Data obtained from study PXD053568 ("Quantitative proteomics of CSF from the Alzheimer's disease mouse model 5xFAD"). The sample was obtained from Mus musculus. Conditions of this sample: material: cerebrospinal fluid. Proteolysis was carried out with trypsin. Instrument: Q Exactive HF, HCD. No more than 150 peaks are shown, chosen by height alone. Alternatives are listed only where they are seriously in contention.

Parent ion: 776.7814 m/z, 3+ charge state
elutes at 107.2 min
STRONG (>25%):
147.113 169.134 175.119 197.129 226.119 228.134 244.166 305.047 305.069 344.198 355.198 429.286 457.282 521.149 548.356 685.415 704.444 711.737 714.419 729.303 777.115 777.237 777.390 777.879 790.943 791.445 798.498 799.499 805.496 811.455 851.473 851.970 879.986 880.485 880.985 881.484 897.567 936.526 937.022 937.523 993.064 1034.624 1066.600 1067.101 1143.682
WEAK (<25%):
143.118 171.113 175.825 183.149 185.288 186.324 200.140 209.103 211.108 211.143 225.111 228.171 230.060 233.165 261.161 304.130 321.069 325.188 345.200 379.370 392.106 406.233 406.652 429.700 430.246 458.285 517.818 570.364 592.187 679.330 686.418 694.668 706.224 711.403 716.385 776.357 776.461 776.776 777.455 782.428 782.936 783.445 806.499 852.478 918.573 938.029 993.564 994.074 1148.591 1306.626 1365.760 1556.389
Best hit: PVFLIGHSLGC[+57.0215]LHVLHFLLR (very strong, 99%)
Elemental formula: C111H174N30O23S | Precursor error: +5.8 ppm | Cleavages seen: 12 of 19 | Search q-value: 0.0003 | Organism: Mus musculus
Fragment assignments: 879.99 = y15^2+; 880.49 = y15^2+ iso1; 169.13 = a2; 344.20 = b3; 197.13 = b2; 457.28 = b4; 798.50 = y6; 937.02 = y16^2+ iso1; 1067.10 = y18^2+ iso1; 936.53 = y16^2+; 685.42 = y5; 880.99 = y15^2+ iso2; 897.57 = y7; 1034.62 = y8; 1066.60 = y18^2+; 429.29 = a4; 799.50 = y6 iso1; 851.47 = b8; 711.74 = y18^3+ iso1; 175.12 = y1; 993.06 = y17^2+; 548.36 = y4; 881.48 = y15^2+ iso3; 937.52 = y16^2+ iso2; 782.94 = y13^2+; 711.40 = y18^3+; 783.45 = y13^2+ iso1; 993.56 = y17^2+ iso1; 776.78 = p^3+; 171.11 = IG internal; 716.39 = b13^2+; 458.29 = b4 iso1; 570.36 = b5; 994.07 = y17^2+ iso2; 345.20 = b3 iso1; 852.48 = b8 iso1; 261.16 = FL internal; 517.82 = y8^2+; 233.17 = FL-CO internal; 938.03 = y16^2+ iso3; 686.42 = y5 iso1; 143.12 = IG-CO internal